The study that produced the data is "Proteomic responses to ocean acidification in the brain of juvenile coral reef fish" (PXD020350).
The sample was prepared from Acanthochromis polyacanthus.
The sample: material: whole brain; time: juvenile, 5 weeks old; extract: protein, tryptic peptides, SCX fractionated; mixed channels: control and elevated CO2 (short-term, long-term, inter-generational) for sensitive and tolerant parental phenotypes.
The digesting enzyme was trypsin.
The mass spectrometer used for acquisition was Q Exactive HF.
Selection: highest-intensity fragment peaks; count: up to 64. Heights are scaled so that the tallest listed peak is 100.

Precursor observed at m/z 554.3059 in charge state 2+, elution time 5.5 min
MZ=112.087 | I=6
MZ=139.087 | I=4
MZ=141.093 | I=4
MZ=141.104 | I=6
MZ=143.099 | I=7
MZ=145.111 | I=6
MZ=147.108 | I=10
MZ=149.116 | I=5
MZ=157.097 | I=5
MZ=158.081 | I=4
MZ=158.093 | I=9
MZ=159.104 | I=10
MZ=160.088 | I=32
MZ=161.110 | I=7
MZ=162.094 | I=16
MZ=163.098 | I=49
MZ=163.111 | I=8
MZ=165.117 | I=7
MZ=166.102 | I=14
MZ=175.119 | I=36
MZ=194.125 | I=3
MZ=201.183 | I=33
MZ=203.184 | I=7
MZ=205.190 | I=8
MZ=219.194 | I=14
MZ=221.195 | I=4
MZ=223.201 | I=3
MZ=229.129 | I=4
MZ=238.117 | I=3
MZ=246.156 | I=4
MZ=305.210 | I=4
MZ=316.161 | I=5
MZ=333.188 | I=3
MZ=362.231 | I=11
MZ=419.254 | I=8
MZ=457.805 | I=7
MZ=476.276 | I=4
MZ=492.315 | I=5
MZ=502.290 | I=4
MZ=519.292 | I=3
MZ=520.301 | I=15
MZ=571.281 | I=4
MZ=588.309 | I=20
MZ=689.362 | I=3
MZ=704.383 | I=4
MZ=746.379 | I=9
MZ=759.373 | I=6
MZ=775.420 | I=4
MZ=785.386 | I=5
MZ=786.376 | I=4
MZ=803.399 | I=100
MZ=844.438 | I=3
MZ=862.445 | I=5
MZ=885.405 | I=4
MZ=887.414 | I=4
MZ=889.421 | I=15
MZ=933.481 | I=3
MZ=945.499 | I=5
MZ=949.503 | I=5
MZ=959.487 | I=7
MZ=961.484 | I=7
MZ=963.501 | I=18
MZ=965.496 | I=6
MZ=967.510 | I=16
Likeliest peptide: [iTRAQ8plex]-GGTPSASAR
Assignment confidence: 0.99
Mods: an iTRAQ 8-plex tag on the N-terminus
Chemical formula: C38[13C]7H78N15[15N]O16
Calculated mass: 1106.5987 Da
Mass error: -1.3 ppm
Share of listed intensity explained: 26%
Bonds covered: 7 of 8
Species: Acanthochromis polyacanthus
Precursor neutral mass: 1106.597 Da
Explained peaks: y_1 = 175.12, y_6 = 588.31, b_3 = 520.30, b_1 = 362.23, y_1-NH3 = 158.09, y_8 = 746.38, b_2 = 419.25, imm R-NH3 = 112.09, a_3 = 492.32, b_7 = 862.45, y_3-NH3 = 316.16, y_6-NH3 = 571.28, y_2-NH3 = 229.13, b_3-H2O = 502.29, b_6 = 775.42, y_2 = 246.16, b_5 = 704.38, whole tag = 305.21, b_8 = 933.48, y_3 = 333.19, b_7-H2O = 844.44, y_7 = 689.36